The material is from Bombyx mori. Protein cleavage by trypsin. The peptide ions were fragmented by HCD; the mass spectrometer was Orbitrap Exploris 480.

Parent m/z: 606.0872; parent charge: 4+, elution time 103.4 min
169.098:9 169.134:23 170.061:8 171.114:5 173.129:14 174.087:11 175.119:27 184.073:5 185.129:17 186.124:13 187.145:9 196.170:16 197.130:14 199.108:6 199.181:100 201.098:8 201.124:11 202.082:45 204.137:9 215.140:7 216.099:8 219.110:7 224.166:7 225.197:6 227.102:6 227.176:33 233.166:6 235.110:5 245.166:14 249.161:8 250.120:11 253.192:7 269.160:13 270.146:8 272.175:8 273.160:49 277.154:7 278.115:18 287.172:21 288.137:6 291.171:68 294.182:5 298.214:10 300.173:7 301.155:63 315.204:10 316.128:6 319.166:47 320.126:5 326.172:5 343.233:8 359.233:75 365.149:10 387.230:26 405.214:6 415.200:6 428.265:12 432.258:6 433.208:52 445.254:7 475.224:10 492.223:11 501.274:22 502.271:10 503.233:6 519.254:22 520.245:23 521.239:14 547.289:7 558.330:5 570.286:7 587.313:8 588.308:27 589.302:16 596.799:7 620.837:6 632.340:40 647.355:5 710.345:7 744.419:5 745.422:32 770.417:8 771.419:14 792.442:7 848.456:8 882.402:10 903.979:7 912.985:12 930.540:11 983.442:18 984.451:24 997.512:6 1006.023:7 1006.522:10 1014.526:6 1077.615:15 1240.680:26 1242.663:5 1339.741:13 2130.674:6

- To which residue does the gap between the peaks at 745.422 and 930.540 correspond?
  Taking the difference yields 185.118, in agreement with lysine (K) with carbamidomethylation, residue mass 185.116.

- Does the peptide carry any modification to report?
  Yes (carbamidomethylation on K13).

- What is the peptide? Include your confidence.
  {"LIALWENNKVYFK[Carbamidomethyl]ILNTER": "90%"}

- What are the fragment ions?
  175.119: y1
199.181: a2
227.176: b2
298.214: b3
405.214: y3
519.254: y4
620.837: y9 2+
632.340: y5
745.422: y6
848.456: y13 2+
903.979: y14-H2O 2+
912.985: y14 2+
930.540: y7
997.512: y15-NH3 2+
1006.023: y15 2+
1006.522: y15 2+ isotope
1077.615: y8
1240.680: y9
1339.741: y10